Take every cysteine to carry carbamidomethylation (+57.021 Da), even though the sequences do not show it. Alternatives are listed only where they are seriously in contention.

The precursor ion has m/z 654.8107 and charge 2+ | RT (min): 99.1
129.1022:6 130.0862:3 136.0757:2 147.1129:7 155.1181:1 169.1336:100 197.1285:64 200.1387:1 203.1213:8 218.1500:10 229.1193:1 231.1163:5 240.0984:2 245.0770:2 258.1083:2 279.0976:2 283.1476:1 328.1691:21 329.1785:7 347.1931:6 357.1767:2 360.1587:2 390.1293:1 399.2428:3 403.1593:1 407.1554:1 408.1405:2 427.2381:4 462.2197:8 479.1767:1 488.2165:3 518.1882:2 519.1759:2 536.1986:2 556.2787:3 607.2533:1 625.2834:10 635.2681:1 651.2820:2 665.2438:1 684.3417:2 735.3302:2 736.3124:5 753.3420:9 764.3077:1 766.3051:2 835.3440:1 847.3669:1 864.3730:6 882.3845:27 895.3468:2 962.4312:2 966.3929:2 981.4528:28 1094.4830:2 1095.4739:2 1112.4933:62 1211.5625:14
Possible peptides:
1) PVMVEQYDEAK [near certain, 99%]
Modified residues: none | Precursor mass error: +0.1 ppm | Cleavages seen: 10 of 10 | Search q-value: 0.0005 | Peptide ends: one end was not made by the enzyme | Order not fixed by the main ion series: none
Fragment annotation:
| m/z | ion |
|---|---|
| 129.1022 | y1-H2O |
| 130.0862 | y1-NH3 |
| 136.0757 | imm(Y) |
| 147.1129 | y1 |
| 169.1336 | a2 |
| 197.1285 | b2 |
| 200.1387 | y2-H2O |
| 203.1213 | internal VM-CO |
| 218.1500 | y2 |
| 229.1193 | internal VE |
| 231.1163 | internal VM |
| 240.0984 | internal EQ-H2O |
| 245.0770 | internal DE |
| 258.1083 | internal EQ |
| 279.0976 | internal YD |
| 328.1691 | b3 |
| 329.1785 | y3-H2O |
| 347.1931 | y3 |
| 357.1767 | internal VEQ |
| 360.1587 | internal MVE |
| 390.1293 | internal YDE-H2O |
| 399.2428 | a4 |
| 407.1554 | internal QYD |
| 408.1405 | internal YDE |
| 427.2381 | b4 |
| 462.2197 | y4 |
| 479.1767 | internal YDEA |
| 488.2165 | internal MVEQ |
| 536.1986 | internal EQYD |
| 556.2787 | b5 |
| 625.2834 | y5 |
| 684.3417 | b6 |
| 735.3302 | y6-H2O |
| 736.3124 | y6-NH3 |
| 753.3420 | y6 |
| 864.3730 | y7-H2O |
| 882.3845 | y7 |
| 962.4312 | b8 |
| 981.4528 | y8 |
| 1094.4830 | y9-H2O |
| 1095.4739 | y9-NH3 |
| 1112.4933 | y9 |
| 1211.5625 | y10 |

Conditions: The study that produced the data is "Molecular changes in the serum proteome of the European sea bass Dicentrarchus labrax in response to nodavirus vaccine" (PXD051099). Derived from Dicentrarchus labrax. The sample: material: blood serum. The digestion used trypsin. Acquisition was done on Orbitrap Exploris 480.